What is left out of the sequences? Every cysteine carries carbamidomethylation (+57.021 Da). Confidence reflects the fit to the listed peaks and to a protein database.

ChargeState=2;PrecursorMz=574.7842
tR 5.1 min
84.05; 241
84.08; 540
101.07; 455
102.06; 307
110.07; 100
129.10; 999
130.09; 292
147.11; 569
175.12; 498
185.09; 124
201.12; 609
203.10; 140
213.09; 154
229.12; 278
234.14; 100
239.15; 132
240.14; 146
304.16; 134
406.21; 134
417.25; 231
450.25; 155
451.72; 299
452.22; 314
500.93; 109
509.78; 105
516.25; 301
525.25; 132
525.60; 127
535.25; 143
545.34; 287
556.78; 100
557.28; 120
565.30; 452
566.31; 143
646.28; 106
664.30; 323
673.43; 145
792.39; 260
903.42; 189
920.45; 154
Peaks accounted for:
* 147.11 = y1
* 406.21 = y3
* 535.25 = y4
* 664.30 = y5
* 792.39 = y6
* 920.45 = y7
* 525.25 = y8++
* 229.12 = b2
* 129.10 = y1-H2O
* 130.09 = y1-NH3
* 646.28 = y5-H2O
* 903.42 = y7-NH3
* 451.72 = y7-H2O++
* 452.22 = y7-NH3++
* 516.25 = y8-H2O++
* 201.12 = a2
* 84.05 = imm(E-H2O)
* 84.08 = imm(K-NH3)
* 101.07 = imm(Q)
* 102.06 = imm(E)
What it could be:
1. VEQKEECVK [0.99]
Modifications: only the fixed ones
Precursor mass error: -0.4 ppm
Share of listed intensity explained: 65%
Cleavages seen: 7 of 8
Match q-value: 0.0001
From protein: Transferrin receptor protein 1 (Tfrc, Q62351)
Species: Mus musculus
Stretches of unproven order: C7-V8

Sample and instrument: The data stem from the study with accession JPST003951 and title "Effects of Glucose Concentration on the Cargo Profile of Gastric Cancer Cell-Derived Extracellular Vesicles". The origin of the sample is Mus musculus. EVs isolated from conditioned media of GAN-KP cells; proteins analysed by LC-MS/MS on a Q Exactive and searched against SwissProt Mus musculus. Sample details: strain: GAN-KP gastric cancer cells; material: extracellular vesicles from conditioned medium. Digestion enzyme: trypsin. MS instrument: Q Exactive.